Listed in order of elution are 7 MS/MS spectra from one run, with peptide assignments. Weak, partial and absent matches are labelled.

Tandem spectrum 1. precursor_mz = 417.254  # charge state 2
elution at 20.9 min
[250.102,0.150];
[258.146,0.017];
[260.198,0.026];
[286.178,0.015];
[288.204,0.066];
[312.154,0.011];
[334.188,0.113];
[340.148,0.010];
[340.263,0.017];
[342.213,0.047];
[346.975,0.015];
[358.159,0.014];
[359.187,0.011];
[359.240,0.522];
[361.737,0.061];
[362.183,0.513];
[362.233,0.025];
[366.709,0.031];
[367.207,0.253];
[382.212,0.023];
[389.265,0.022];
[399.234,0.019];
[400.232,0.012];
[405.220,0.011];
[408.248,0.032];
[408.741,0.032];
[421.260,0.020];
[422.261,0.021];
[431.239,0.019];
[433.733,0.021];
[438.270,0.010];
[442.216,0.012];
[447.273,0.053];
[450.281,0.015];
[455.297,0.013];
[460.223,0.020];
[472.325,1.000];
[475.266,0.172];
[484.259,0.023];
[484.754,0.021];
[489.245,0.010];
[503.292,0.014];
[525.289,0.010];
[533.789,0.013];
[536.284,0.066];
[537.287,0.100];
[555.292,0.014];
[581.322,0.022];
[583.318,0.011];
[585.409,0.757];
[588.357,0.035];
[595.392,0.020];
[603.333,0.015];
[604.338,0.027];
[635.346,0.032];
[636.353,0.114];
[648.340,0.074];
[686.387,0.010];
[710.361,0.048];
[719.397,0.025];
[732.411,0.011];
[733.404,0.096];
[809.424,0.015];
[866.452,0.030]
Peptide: no confident match

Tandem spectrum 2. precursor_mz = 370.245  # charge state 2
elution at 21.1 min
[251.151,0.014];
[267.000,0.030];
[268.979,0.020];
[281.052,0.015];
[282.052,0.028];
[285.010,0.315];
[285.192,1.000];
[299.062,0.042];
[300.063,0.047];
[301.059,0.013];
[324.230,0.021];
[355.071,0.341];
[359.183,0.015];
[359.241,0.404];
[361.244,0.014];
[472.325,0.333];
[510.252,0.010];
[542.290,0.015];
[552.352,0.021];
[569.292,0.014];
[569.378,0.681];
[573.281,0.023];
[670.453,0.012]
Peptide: AVPLLAR (65%); alternatively something unlisted (35%)
Fragment assignments: 359.241 = y3 +LAR, 472.325 = y4 +L, 569.378 = y5 +P, 285.192 = y5(2+), 552.352 = y5-17, 361.244 = prec-18(2+), 324.230 = int(PLL)

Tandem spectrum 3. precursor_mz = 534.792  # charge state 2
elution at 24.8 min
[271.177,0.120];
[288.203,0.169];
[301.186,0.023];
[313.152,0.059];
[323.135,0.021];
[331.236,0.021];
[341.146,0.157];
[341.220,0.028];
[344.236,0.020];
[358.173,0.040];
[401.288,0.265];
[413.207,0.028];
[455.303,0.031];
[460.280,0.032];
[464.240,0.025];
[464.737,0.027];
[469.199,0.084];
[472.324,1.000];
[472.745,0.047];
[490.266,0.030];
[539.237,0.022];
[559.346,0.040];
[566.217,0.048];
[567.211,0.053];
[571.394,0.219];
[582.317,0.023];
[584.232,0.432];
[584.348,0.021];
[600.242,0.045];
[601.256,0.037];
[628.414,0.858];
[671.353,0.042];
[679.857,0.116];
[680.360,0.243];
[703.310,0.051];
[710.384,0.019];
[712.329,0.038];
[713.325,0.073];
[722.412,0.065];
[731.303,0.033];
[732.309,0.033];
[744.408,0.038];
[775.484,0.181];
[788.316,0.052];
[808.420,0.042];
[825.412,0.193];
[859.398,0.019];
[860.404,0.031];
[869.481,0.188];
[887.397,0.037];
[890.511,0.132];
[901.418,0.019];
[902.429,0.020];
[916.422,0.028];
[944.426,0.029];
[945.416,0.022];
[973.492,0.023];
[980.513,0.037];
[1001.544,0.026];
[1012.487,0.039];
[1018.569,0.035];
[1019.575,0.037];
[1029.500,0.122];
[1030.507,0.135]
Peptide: AQFYVELAK (80%); alternatively something unlisted (20%)
Fragment assignments: 331.236 = y3 +LAK, 460.280 = y4 +E, 559.346 = y5 +V, 722.412 = y6 +Y, 869.481 = y7 +F, 980.513 = y8-17, 490.266 = y8-18(2+)
Probably co-isolated: LKPGGEQDFGVAIIR, charge 3, m/z 533.97; its peaks: 288.203 = y2, 401.288 = y3, 472.324 = y4, 571.394 = y5, 628.414 = y6, 710.384 = b7, 775.484 = y7, 825.412 = b8, 890.511 = y8, 1018.569 = y9, 1029.500 = b10

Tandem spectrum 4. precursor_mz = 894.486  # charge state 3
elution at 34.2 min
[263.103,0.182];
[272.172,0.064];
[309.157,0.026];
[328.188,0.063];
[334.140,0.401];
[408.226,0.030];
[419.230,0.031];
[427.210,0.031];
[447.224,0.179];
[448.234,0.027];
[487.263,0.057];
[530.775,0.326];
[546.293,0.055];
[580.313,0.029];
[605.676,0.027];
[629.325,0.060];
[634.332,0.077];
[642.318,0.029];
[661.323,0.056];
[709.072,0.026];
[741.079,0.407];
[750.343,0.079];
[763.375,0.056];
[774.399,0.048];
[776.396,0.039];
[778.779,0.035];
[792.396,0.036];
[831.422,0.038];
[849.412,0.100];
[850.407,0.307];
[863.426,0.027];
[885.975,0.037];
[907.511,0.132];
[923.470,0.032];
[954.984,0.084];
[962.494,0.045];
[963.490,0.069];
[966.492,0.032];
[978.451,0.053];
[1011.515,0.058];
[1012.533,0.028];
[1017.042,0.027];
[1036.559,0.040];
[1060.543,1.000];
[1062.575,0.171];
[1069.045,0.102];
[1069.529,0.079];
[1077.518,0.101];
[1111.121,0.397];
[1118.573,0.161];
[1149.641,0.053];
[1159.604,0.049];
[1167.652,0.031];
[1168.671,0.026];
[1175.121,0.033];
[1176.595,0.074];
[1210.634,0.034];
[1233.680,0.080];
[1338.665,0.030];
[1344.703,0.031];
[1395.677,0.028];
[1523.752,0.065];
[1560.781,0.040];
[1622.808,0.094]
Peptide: unidentified

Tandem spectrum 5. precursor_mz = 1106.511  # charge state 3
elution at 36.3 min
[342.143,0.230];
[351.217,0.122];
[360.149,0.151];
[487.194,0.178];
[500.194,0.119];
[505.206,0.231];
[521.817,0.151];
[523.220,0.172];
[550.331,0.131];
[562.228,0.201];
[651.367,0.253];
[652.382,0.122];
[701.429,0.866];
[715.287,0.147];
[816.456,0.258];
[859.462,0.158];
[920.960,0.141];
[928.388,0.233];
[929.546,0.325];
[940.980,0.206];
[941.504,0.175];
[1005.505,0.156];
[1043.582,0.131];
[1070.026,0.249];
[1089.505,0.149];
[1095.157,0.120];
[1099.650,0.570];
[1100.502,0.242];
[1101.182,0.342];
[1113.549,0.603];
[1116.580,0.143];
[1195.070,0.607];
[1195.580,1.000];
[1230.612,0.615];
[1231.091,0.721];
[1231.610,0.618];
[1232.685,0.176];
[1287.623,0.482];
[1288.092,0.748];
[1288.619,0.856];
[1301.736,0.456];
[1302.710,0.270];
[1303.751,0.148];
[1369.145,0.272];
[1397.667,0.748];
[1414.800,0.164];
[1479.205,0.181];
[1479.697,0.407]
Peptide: no peptide assigned

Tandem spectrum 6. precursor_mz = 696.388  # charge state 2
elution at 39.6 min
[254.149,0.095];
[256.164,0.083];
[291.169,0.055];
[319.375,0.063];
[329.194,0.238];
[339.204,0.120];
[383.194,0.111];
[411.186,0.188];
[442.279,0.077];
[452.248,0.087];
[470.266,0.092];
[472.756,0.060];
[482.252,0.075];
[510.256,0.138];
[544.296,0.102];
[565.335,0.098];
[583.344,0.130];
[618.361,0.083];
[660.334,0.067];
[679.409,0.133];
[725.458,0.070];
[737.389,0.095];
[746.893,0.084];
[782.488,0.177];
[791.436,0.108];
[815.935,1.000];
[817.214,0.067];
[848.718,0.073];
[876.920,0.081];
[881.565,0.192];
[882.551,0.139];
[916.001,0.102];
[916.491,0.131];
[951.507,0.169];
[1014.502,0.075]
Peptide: no confident match

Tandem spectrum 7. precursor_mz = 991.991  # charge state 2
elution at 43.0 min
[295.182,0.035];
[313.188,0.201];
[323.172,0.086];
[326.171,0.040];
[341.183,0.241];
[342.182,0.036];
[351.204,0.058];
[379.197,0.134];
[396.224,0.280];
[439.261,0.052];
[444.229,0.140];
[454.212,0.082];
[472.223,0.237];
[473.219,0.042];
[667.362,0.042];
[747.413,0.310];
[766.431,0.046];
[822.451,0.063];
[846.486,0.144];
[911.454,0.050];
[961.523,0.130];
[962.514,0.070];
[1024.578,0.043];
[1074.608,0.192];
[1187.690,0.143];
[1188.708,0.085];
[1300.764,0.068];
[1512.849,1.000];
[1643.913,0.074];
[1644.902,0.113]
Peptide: none found

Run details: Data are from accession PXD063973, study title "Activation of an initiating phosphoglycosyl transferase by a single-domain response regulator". Sample species: Myxococcus xanthus DK 1622. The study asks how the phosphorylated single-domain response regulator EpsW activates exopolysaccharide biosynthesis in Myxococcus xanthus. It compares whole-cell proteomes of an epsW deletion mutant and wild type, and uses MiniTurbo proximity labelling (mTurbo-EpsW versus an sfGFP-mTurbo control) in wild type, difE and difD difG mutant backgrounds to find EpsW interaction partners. Sample conditions: strain: DK1622 background; material: cells. Digestion was done with trypsin. The mass spectrometer used was Orbitrap Exploris 480, with HCD as the fragmentation method.